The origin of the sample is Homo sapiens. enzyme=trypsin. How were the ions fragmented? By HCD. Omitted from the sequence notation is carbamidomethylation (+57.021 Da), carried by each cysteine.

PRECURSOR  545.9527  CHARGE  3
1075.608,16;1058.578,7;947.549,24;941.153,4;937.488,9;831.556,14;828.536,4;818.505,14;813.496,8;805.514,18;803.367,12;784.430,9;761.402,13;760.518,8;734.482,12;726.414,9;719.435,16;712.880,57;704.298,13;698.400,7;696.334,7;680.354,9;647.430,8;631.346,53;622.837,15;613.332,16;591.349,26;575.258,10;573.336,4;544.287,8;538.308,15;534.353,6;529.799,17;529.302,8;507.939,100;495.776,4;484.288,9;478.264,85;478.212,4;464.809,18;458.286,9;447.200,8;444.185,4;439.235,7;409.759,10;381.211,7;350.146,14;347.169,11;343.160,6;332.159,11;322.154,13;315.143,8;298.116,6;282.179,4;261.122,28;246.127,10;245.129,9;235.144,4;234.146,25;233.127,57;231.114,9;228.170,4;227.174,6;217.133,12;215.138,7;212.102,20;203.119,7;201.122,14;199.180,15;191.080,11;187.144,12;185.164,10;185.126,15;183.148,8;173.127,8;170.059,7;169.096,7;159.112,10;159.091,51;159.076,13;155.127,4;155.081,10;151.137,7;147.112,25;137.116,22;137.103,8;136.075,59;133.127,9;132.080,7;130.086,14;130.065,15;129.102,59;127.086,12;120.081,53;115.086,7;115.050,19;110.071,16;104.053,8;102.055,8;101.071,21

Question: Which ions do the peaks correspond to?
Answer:
101.071	immonium Q
102.055	immonium E
115.050	b2
120.081	immonium F
127.086	internal GP-28
129.102	y1-18
130.086	y1-17
136.075	immonium Y
147.112	y1
155.081	internal GP
159.091	immonium W
212.102	b3
217.133	internal PF-28
228.170	internal VK
233.127	internal PY-28
234.146	y2
245.129	internal PF
261.122	internal PY
315.143	internal WQ
322.154	internal YW-28
332.159	internal PFS
350.146	internal YW
381.211	y3
409.759	y7(2+)
444.185	internal WQE
447.200	internal PYW
478.264	y4
507.939	y12(3+)
529.302	y9-18(2+)
529.799	y9-17(2+)
538.308	y9(2+)
573.336	y5-18
575.258	internal PYWQ
591.349	y5
622.837	y10-17(2+)
631.346	y10(2+)
704.298	internal PYWQE
712.880	y11(2+)
719.435	y6
761.402	y12(2+)
803.367	internal PYWQEV
818.505	y7
947.549	y8
1058.578	y9-17
1075.608	y9

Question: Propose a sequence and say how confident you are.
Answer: GGPYWQEVKIPFSK (prob. 0.99)